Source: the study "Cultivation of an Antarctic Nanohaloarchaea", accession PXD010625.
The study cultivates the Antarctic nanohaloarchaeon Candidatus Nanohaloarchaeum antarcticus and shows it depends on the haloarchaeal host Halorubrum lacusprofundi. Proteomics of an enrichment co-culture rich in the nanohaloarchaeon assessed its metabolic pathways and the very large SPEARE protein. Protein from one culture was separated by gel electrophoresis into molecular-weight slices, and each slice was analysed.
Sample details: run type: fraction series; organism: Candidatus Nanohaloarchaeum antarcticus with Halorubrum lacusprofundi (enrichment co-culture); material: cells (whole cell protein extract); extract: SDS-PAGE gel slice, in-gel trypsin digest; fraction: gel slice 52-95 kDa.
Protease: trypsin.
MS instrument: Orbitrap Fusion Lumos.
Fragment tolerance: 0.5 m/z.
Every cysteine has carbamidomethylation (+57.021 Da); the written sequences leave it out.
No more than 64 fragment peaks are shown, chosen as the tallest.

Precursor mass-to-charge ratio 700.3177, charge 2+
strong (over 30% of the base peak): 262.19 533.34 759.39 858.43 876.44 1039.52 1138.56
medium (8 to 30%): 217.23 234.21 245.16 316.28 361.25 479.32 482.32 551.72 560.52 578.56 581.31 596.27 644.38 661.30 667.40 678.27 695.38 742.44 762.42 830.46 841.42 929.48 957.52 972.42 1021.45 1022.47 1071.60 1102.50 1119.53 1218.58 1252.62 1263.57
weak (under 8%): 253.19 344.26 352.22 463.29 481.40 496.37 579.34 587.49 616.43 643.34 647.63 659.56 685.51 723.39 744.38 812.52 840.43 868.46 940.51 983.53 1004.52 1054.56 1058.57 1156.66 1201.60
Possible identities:
1. FNVYNTQHDVY [99%]
Molecular formula: C64H86N16O20
Precursor mass error: +0.3 ppm
Share of listed intensity explained: 57%
Backbone bonds with an ion: 10 of 10
Order not fixed by the main ion series: none
Fragment ions:
- y4, 533.34
- y5, 661.30
- y6, 762.42
- y7, 876.44
- y8, 1039.52
- y9, 1138.56
- y10, 1252.62
- b2, 262.19
- b3, 361.25
- b8, 1004.52
- b9, 1119.53
- b10, 1218.58
- y5-H2O, 643.34
- y5-NH3, 644.38
- y6-H2O, 744.38
- y7-H2O, 858.43
- y8-H2O, 1021.45
- b2-NH3, 245.16
- b3-NH3, 344.26
- b9-NH3, 1102.50
- b10-NH3, 1201.60
- a2, 234.21
- a4, 496.37